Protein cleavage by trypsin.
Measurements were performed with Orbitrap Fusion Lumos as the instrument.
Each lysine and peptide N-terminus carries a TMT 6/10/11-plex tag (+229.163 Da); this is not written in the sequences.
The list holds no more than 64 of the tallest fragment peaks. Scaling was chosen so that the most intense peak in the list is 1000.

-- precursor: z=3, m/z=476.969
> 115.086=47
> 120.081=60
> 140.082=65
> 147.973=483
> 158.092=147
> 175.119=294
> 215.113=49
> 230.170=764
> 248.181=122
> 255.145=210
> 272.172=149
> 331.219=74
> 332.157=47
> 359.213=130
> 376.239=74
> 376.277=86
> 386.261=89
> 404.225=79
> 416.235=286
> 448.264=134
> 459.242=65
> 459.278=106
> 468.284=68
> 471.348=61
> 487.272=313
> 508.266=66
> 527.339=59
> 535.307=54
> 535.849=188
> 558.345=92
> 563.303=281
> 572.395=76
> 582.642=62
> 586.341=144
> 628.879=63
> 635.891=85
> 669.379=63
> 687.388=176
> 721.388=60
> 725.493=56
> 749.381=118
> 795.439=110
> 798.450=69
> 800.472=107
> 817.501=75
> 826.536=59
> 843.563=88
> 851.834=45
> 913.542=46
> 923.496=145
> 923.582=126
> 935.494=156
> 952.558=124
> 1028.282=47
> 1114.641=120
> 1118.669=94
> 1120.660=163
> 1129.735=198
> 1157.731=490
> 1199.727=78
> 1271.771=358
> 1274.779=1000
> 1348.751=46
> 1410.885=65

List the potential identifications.
1. EQVTLKPR, secure, 99%

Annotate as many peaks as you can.
175.119  y1
272.172  y2
843.563  y5
535.849  y7^2
359.213  b1
487.272  b2
586.341  b3
687.388  b4
800.472  b5
1157.731  b6
158.092  y1-NH3
255.145  y2-NH3
725.493  y4-NH3
826.536  y5-NH3
527.339  y7-NH3^2
669.379  b4-H2O
331.219  a1
459.278  a2
558.345  a3
1129.735  a6
572.395  int(TLK)
230.170  whole tag

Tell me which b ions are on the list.
b1, b2, b3, b4, b5 and b6.

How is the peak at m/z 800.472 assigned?
Identity of m/z 800.472: b5 - the first 5 residues (EQVTL), charge 1+.